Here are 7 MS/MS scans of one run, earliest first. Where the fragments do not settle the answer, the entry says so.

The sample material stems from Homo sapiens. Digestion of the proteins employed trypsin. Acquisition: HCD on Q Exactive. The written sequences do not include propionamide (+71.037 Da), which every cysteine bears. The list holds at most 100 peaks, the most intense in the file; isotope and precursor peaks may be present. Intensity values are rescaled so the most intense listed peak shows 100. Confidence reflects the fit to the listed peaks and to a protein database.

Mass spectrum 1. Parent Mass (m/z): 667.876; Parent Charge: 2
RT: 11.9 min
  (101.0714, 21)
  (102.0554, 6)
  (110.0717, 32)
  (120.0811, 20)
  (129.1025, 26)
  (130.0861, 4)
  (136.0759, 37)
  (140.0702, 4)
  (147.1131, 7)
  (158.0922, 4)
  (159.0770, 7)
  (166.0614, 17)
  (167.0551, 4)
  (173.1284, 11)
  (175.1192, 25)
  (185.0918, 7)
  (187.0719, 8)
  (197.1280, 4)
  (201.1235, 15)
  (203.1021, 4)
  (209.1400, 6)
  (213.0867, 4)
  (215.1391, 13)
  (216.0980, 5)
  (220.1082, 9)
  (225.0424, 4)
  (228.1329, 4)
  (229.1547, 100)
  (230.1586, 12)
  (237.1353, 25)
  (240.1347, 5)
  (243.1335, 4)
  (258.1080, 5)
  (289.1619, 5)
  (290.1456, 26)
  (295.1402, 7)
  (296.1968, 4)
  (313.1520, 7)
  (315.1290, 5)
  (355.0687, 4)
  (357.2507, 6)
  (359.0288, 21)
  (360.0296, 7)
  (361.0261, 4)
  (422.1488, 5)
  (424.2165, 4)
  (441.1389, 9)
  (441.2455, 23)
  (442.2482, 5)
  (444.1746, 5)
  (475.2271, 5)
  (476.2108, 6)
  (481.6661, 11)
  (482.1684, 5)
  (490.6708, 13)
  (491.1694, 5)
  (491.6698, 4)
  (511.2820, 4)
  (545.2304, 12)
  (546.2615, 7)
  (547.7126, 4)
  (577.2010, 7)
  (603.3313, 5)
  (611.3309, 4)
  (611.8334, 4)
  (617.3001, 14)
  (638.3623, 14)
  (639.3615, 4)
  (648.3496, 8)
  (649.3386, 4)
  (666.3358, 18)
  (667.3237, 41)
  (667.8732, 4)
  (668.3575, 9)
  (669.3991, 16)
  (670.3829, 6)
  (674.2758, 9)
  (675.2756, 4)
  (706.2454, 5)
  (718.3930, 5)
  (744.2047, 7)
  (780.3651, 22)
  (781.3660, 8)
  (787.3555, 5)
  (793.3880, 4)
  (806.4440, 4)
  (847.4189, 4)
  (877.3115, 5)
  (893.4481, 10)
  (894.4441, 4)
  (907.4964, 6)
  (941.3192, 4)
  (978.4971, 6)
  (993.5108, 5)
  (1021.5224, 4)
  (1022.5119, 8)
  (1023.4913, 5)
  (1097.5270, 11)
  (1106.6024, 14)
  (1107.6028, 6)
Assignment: unidentified
Neutral mass: 1333.737 Da
Some peaks fit a peptide that may have been co-isolated: DAQELYAAGENR (2+, m/z 668.81): y1 175.12, b2 187.07, y2 289.16, b3 315.13, b4 444.17, y4 475.23, y5 546.26, y6 617.30, y7 780.37, y8 893.45

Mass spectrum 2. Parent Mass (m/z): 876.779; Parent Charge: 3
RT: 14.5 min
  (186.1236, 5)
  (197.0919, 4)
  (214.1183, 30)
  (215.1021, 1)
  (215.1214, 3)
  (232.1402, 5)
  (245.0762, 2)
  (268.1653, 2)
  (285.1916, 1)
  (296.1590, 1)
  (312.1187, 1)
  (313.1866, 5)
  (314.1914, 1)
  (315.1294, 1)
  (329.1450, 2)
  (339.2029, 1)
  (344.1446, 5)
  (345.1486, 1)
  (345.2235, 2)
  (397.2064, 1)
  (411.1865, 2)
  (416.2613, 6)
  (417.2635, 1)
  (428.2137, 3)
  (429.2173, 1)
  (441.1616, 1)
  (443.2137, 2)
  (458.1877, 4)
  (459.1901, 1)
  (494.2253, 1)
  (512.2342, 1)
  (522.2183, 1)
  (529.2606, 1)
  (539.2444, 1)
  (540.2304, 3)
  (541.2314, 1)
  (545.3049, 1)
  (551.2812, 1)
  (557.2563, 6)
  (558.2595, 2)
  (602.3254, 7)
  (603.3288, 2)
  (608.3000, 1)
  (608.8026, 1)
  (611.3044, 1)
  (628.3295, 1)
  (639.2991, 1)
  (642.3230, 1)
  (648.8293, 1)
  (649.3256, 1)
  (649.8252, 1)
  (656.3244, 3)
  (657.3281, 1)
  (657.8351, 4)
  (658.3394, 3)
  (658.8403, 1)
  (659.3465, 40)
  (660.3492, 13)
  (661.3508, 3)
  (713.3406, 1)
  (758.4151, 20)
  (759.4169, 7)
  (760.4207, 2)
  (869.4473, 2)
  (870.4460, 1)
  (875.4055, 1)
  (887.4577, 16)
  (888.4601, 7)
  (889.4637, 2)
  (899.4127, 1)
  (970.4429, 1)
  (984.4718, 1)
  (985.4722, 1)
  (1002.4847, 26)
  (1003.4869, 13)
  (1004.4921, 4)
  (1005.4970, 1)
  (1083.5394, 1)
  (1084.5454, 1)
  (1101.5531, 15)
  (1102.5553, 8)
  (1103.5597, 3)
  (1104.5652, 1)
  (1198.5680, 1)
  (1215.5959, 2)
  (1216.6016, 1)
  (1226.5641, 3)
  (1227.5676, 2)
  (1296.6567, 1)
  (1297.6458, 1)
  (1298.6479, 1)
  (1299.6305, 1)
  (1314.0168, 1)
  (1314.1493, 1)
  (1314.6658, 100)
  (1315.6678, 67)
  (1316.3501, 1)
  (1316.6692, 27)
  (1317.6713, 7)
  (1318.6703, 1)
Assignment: not identified
Neutral mass: 2627.315 Da

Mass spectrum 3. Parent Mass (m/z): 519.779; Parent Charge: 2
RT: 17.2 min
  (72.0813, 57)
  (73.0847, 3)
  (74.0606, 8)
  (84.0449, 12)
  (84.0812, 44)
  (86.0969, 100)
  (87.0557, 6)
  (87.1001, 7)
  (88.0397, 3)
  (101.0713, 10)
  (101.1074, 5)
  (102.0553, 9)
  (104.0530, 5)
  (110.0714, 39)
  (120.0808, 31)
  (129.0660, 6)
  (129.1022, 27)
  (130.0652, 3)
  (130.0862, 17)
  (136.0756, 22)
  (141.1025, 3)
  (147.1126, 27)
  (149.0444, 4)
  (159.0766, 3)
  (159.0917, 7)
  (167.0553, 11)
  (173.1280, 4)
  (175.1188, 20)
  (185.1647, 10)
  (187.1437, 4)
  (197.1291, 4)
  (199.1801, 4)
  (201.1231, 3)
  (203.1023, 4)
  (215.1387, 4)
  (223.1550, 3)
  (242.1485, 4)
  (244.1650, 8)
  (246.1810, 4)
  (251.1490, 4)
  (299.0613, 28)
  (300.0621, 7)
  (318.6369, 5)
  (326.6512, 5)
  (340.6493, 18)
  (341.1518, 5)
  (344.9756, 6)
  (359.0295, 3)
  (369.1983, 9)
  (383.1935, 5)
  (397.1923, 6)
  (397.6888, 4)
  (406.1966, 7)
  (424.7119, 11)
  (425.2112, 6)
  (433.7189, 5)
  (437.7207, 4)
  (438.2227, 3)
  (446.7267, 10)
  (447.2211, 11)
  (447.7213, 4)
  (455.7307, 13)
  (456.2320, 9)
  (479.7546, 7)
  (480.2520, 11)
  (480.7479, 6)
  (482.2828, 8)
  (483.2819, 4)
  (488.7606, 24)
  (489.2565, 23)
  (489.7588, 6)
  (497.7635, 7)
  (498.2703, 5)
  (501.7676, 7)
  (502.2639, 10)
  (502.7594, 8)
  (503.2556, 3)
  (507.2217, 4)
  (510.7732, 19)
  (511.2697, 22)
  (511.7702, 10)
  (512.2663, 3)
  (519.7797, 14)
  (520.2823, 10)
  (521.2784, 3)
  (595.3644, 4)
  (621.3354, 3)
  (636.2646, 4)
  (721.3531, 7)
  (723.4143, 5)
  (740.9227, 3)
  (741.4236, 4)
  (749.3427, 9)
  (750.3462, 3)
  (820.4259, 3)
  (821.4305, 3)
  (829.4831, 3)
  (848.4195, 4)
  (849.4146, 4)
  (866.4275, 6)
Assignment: unidentified
Neutral mass: 1037.543 Da

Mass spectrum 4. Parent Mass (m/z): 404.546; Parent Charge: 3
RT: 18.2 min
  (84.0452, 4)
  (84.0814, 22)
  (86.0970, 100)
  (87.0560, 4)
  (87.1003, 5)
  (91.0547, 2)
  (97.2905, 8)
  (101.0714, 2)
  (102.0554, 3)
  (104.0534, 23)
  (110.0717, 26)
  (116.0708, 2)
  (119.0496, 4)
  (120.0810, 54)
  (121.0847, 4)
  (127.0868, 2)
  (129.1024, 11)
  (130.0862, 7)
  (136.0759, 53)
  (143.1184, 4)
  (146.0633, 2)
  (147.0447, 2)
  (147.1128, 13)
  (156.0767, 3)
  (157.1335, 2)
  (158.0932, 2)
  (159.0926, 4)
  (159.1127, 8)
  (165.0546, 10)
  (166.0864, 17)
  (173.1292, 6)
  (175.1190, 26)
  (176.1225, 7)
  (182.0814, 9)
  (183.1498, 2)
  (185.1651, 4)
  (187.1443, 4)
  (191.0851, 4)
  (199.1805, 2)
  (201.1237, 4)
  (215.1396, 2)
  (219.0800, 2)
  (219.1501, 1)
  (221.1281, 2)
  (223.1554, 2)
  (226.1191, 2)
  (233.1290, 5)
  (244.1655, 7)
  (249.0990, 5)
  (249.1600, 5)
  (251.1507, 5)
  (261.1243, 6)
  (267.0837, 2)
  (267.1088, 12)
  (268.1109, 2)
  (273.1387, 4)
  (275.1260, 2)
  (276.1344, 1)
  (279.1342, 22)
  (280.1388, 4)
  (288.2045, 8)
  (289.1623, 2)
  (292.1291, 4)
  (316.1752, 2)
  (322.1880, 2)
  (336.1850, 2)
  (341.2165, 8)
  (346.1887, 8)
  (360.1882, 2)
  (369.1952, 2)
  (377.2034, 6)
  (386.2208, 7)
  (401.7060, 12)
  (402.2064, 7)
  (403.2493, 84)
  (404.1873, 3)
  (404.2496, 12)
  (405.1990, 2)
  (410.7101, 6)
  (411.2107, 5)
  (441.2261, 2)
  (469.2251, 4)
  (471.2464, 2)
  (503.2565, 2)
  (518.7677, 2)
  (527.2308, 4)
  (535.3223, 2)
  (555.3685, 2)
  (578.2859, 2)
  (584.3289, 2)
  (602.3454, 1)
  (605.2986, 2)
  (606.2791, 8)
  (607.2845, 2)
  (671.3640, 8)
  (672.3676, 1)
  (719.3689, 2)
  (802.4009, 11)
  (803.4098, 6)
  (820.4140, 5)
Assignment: unassigned
Neutral mass: 1210.616 Da

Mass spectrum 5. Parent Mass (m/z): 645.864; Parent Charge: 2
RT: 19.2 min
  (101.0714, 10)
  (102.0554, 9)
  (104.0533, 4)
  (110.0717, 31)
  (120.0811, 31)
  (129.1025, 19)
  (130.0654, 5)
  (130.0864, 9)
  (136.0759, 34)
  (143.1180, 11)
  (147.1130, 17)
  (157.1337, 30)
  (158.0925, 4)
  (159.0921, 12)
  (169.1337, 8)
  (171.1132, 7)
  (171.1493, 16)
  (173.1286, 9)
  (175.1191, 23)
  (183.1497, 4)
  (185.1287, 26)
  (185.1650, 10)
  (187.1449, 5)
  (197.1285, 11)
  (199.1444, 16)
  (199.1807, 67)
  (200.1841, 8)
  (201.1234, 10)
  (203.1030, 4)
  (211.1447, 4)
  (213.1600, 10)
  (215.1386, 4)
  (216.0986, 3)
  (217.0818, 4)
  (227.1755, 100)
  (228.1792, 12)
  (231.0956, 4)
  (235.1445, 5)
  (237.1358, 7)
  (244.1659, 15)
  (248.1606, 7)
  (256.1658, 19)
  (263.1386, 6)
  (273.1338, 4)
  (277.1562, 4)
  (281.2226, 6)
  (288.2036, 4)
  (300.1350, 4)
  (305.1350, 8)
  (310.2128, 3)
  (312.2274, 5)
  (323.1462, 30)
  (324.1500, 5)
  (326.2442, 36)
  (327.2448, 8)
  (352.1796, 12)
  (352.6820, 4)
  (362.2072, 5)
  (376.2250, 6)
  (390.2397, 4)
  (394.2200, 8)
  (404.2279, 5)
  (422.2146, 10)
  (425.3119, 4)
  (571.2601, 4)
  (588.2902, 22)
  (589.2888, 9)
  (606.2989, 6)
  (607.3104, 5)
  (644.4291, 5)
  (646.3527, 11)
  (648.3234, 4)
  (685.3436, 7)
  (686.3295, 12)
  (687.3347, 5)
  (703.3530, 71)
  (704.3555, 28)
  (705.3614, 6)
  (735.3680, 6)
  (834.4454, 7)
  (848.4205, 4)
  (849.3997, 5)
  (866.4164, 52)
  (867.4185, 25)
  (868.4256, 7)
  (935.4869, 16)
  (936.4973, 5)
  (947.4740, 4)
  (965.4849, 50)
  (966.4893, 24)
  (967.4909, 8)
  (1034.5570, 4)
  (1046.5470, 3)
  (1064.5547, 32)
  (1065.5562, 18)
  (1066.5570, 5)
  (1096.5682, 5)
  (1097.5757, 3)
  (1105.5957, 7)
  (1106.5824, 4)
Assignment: none found
Neutral mass: 1289.713 Da
Some peaks fit a peptide that may have been co-isolated: AIAVTVQEMVTK (2+, m/z 645.36): y1 147.11, b2 185.13, y2 248.16, b3 256.17, y5 607.31, y6 735.37, y8 935.49, y9 1034.56, y10 1105.60

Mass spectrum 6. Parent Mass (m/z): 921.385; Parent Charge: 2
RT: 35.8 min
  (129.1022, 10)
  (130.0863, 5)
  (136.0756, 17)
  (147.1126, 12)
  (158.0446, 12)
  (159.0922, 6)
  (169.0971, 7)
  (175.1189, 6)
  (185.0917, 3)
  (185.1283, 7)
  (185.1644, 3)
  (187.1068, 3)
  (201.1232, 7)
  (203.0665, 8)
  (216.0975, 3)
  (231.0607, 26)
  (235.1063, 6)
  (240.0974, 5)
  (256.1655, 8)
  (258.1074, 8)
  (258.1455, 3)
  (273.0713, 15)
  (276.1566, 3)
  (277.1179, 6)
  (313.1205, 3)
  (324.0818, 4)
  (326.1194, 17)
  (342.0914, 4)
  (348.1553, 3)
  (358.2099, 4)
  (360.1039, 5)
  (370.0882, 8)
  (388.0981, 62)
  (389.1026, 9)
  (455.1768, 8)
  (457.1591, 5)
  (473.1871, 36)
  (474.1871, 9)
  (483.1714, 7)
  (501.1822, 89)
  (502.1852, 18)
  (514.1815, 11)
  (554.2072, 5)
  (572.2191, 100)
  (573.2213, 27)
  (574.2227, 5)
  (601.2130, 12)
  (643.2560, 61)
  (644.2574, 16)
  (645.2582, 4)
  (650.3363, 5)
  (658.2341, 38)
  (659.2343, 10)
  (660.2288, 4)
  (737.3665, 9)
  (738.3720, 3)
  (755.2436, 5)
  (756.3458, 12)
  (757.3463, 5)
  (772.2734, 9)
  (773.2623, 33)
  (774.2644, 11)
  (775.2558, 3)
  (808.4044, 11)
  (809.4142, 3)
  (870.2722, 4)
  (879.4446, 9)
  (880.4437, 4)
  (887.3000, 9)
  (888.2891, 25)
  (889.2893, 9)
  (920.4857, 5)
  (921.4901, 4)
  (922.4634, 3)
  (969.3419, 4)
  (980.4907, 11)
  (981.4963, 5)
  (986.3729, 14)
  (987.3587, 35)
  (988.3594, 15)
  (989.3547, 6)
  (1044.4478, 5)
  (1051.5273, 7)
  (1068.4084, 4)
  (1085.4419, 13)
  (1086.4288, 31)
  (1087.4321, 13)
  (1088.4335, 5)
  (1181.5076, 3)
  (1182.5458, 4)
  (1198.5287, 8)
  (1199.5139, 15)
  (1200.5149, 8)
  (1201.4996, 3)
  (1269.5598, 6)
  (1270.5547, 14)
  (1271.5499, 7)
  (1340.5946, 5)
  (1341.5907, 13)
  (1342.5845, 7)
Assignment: unidentified
Neutral mass: 1840.755 Da

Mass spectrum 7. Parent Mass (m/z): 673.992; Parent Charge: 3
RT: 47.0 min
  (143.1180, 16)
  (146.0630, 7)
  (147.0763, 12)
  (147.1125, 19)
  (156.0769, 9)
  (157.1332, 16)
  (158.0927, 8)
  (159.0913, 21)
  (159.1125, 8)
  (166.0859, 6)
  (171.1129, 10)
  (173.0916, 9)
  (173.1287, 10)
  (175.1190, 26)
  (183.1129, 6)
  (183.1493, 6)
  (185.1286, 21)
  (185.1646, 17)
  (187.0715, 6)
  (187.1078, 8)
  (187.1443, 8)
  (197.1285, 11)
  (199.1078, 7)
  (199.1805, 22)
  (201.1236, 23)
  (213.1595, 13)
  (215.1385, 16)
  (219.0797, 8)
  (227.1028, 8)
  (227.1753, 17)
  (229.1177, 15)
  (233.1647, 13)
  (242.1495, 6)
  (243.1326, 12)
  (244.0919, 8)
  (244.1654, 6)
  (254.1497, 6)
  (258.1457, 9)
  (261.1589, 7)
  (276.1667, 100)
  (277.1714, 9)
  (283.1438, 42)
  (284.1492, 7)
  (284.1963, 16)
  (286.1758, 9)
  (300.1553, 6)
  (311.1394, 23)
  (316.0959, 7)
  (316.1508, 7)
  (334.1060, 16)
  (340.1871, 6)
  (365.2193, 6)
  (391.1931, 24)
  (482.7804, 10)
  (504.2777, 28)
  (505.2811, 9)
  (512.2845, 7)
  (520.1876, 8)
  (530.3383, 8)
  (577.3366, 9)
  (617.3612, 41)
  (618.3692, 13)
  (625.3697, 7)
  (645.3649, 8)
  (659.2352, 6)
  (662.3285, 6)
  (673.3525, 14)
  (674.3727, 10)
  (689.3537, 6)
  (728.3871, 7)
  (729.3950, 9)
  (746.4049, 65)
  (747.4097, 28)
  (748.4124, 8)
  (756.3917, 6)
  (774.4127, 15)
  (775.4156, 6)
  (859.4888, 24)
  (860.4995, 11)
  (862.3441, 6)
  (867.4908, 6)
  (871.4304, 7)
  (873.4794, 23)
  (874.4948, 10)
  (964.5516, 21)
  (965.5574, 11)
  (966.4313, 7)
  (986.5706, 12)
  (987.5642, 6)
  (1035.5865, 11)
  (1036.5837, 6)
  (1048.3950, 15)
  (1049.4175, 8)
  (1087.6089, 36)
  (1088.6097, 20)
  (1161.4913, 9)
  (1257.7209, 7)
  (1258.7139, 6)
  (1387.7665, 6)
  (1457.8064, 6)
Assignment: DGLNEM[+15.9949]WADLLELIDTR
Estimated confidence: 98%
Modifications: oxidation on M6; Monoisotopic mass: 2018.9619 Da; Protein match: Spectrin beta chain, erythrocytic (SPTB, P11277); Protein positions: 1773-1789; Neutral mass: 2018.954 Da
Peak assignments:
276.17: y2
746.40: y6
617.36: y5
1087.61: y9
504.28: y4
747.41: y6 isotope
175.12: y1
391.19: y3
859.49: y7
159.09: imm(W)
1088.61: y9 isotope
1048.40: b9
618.37: y5 isotope
860.50: y7 isotope
277.17: y2 isotope
1161.49: b10
505.28: y4 isotope
258.15: a3
158.09: y1-NH3
748.41: y6 2nd isotope
520.19: int. M[+15.9949]WAD
728.39: y6-H2O
659.24: b6-NH3
862.34: b7
300.16: int. ADL